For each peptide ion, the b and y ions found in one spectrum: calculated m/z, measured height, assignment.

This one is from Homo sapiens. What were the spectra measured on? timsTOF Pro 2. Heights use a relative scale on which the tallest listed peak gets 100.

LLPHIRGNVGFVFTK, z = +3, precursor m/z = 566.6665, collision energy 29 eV
227.175 | 6 (b2) / 248.160 | 8 (y2) / 321.186 | 5 (y5++) / 395.229 | 4 (y3) / 451.272 | 4 (b8++)
494.297 | 3 (y4) / 500.806 | 5 (b9++) / 529.317 | 6 (b10++) / 562.814 | 6 (y10++) / 574.371 | 4 (b5)
602.851 | 8 (b11++) / 619.356 | 7 (y11++) / 641.366 | 5 (y5) / 652.385 | 5 (b12++) / 687.886 | 22 (y12++)
698.387 | 2 (y6) / 725.919 | 6 (b13++) / 736.412 | 100 (y13++) / 776.443 | 4 (b14++) / 792.954 | 6 (y14++)
797.456 | 3 (y7) / 911.499 | 4 (y8) / 968.520 | 3 (y9) / 1124.621 | 3 (y10) / 1237.705 | 4 (y11)
1303.763 | 5 (b12)

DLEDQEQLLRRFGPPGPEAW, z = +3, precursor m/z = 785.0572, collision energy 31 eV
205.097 | 86 (y1) / 276.134 | 72 (y2) / 358.161 | 62 (b3) / 473.188 | 57 (b4) / 502.230 | 43 (y4)
559.251 | 83 (y5) / 601.246 | 62 (b5) / 635.328 | 78 (y11++) / 691.870 | 91 (y12++) / 698.863 | 52 (b11++)
753.357 | 35 (y7) / 772.397 | 68 (b12++) / 800.908 | 39 (b13++) / 858.348 | 39 (b7) / 926.471 | 72 (b16++)
957.446 | 35 (y9) / 971.432 | 40 (b8) / 998.505 | 69 (y17++) / 1039.519 | 84 (b18++) / 1063.027 | 75 (y18++)
1075.037 | 100 (b19++)

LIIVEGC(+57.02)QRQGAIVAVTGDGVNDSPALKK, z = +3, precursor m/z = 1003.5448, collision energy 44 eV
275.208 | 65 (y2) / 514.790 | 46 (y10++) / 556.382 | 68 (y5) / 568.370 | 61 (b5) / 572.304 | 60 (y11++)
643.414 | 30 (y6) / 651.338 | 90 (y13++) / 663.353 | 100 (b12++) / 700.873 | 17 (y14++) / 736.391 | 74 (y15++)
769.430 | 64 (b14++) / 804.948 | 75 (b15++) / 842.467 | 45 (y17++) / 854.482 | 55 (b16++) / 872.484 | 43 (y8)
905.006 | 52 (b17++) / 1028.573 | 23 (y10) / 1069.075 | 55 (b21++) / 1112.606 | 57 (y22++) / 1143.600 | 54 (y11)
1197.641 | 27 (b10) / 1200.622 | 66 (y12) / 1221.132 | 60 (y24++) / 1301.670 | 6 (y13) / 1335.187 | 50 (y26++)
1537.852 | 32 (b14)

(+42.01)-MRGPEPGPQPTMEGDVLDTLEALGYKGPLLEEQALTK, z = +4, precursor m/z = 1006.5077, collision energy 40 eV
387.181 | 43 (b3) / 496.735 | 100 (b9++) / 595.785 | 55 (b11++) / 613.276 | 58 (b5) / 767.350 | 33 (b7)
773.927 | 60 (y14++) / 811.851 | 88 (b15++) / 861.385 | 29 (b16++) / 865.988 | 83 (y16++) / 930.509 | 55 (y17++)
931.509 | 40 (y8) / 975.440 | 41 (b18++) / 992.462 | 43 (b9) / 1037.575 | 76 (y19++) / 1089.515 | 61 (b10)
1095.089 | 61 (y20++) / 1151.631 | 85 (y21++) / 1190.562 | 45 (b11) / 1198.668 | 49 (y11) / 1201.165 | 61 (y22++)
1258.678 | 73 (y23++) / 1267.599 | 51 (b24++) / 1287.189 | 55 (y24++) / 1321.603 | 60 (b12) / 1516.281 | 44 (y28++)

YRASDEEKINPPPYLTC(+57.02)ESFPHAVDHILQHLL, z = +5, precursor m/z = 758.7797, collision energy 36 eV
382.245 | 45 (y3) / 510.303 | 57 (y4) / 544.317 | 74 (y9++) / 546.770 | 52 (b9++) / 593.268 | 42 (b5)
603.791 | 93 (b10++) / 623.388 | 46 (y5) / 652.318 | 81 (b11++) / 696.891 | 57 (y12++) / 700.844 | 63 (b12++)
722.310 | 53 (b6) / 736.472 | 38 (y6) / 770.425 | 100 (y13++) / 813.941 | 46 (y14++) / 830.902 | 70 (b14++)
851.353 | 23 (b7) / 873.531 | 51 (y7) / 878.462 | 35 (y15++) / 887.444 | 50 (b15++) / 937.968 | 64 (b16++)
958.478 | 54 (y16++) / 979.448 | 56 (b8) / 1009.002 | 60 (y17++) / 1017.983 | 34 (b17++) / 1065.544 | 43 (y18++)
1087.626 | 44 (y9) / 1092.532 | 70 (b9) / 1126.020 | 42 (b19++) / 1158.663 | 19 (y10) / 1195.602 | 65 (y20++)
1206.575 | 32 (b10) / 1248.081 | 35 (b21++)

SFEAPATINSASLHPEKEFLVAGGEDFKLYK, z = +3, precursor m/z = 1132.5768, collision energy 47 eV
364.150 | 45 (b3) / 435.187 | 98 (b4) / 603.277 | 31 (b6) / 1018.484 | 58 (b10) / 1085.544 | 99 (b20++)
1135.079 | 100 (b21++) / 1290.161 | 68 (y23++)

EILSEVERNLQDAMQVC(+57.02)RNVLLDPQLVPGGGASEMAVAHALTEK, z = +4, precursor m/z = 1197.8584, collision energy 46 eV
490.287 | 28 (y4) / 561.324 | 66 (y5) / 736.364 | 62 (y15++) / 813.401 | 100 (y17++) / 919.477 | 31 (y19++)
1199.609 | 73 (y11) / 1306.170 | 47 (b22++) / 1528.742 | 57 (y16) / 1625.795 | 21 (y17)

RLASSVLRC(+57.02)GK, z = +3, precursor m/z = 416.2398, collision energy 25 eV
270.192 | 5 (b2) / 317.179 | 21 (y5++) / 341.230 | 29 (b3) / 364.165 | 19 (y3) / 366.713 | 7 (y6++)
410.229 | 10 (y7++) / 428.262 | 31 (b4) / 442.277 | 27 (b8++) / 453.745 | 11 (y8++) / 489.263 | 15 (y9++)
515.294 | 100 (b5) / 520.266 | 35 (y4) / 522.293 | 14 (b9++) / 545.805 | 6 (y10++) / 550.803 | 52 (b10++)
614.362 | 41 (b6) / 633.350 | 95 (y5) / 727.446 | 16 (b7) / 732.419 | 22 (y6) / 819.451 | 21 (y7)
906.483 | 6 (y8) / 977.520 | 7 (y9) / 1090.604 | 6 (y10) / 1100.599 | 3 (b10)

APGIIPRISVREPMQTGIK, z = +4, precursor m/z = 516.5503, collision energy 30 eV
418.266 | 100 (y4) / 452.234 | 99 (y8++) / 546.325 | 72 (y5) / 623.335 | 69 (y11++) / 677.365 | 80 (y6)
774.418 | 75 (y7) / 903.460 | 97 (y8)

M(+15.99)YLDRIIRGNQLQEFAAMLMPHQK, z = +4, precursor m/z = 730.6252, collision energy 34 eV
275.171 | 43 (y2) / 377.207 | 36 (y6++) / 412.230 | 28 (y3) / 442.728 | 34 (y7++) / 509.283 | 75 (y4)
513.765 | 27 (y9++) / 587.299 | 47 (y10++) / 640.324 | 27 (y5) / 688.859 | 25 (b11++) / 745.401 | 26 (b12++)
753.408 | 16 (y6) / 809.430 | 34 (b13++) / 873.951 | 100 (b14++) / 884.448 | 23 (y7) / 921.953 | 36 (y16++)
947.486 | 66 (b15++) / 955.485 | 19 (y8) / 983.004 | 47 (b16++) / 1018.523 | 28 (b17++) / 1026.522 | 24 (y9)
1084.043 | 35 (b18++) / 1140.585 | 17 (b19++) / 1206.105 | 3 (b20++)

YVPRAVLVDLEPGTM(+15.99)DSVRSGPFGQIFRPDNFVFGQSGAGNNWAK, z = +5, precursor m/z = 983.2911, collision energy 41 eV
409.201 | 54 (y8++) / 507.293 | 82 (b9++) / 563.835 | 42 (b10++) / 618.791 | 78 (y12++) / 628.356 | 100 (b11++)
689.337 | 50 (y6) / 760.374 | 55 (y7) / 799.482 | 45 (b7) / 817.395 | 23 (y8) / 829.435 | 55 (b15++)
898.551 | 57 (b8) / 904.427 | 55 (y9) / 982.972 | 56 (y18++) / 1013.578 | 31 (b9) / 1089.507 | 32 (y11)
1126.662 | 26 (b10) / 1236.576 | 36 (y12) / 1255.704 | 66 (b11) / 1409.779 | 34 (b13) / 1477.726 | 56 (y27++)

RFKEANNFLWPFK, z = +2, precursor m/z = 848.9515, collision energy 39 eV
391.234 | 100 (y3) / 561.314 | 61 (b4) / 577.313 | 91 (y4) / 690.397 | 46 (y5) / 1007.506 | 73 (b8)
1120.590 | 23 (b9) / 1306.669 | 53 (b10)

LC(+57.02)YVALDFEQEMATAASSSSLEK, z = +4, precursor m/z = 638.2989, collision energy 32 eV
274.122 | 25 (b2) / 437.185 | 100 (b3) / 476.271 | 46 (y4) / 536.254 | 65 (b4) / 563.304 | 53 (y5)
607.291 | 68 (b5) / 650.336 | 33 (y6) / 656.308 | 36 (y13++) / 720.338 | 28 (y14++) / 720.375 | 67 (b6)
737.368 | 71 (y7) / 808.405 | 60 (y8) / 835.402 | 9 (b7) / 879.442 | 75 (y9) / 980.490 | 55 (y10)
1051.527 | 18 (y11) / 1111.513 | 51 (b9) / 1182.567 | 29 (y12) / 1311.610 | 4 (y13) / 1368.614 | 23 (b11)